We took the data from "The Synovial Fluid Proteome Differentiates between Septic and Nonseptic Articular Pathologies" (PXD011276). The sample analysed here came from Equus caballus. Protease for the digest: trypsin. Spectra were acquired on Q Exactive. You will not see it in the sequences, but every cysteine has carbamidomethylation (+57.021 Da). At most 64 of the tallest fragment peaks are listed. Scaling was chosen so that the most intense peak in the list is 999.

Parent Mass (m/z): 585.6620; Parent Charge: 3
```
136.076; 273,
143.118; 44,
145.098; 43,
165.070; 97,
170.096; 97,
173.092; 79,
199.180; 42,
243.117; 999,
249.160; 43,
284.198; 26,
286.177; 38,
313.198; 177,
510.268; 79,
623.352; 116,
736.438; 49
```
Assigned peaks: 510.268 = y4, 623.352 = y5, 736.438 = y6, 173.092 = b2, 286.177 = b3, 145.098 = a2, 136.076 = imm. Y
Sequence: TALLTAGDIYLLSTFR (confidence 0.90)
Elemental formula: C81H131N19O24
Theoretical neutral mass: 1753.9614 Da
Error: +1.6 ppm
From protein: Thrombospondin-3 (THBS3, A0A5F5PWI9)
Protein's organism: Equus caballus
Observed mass: 1753.964 Da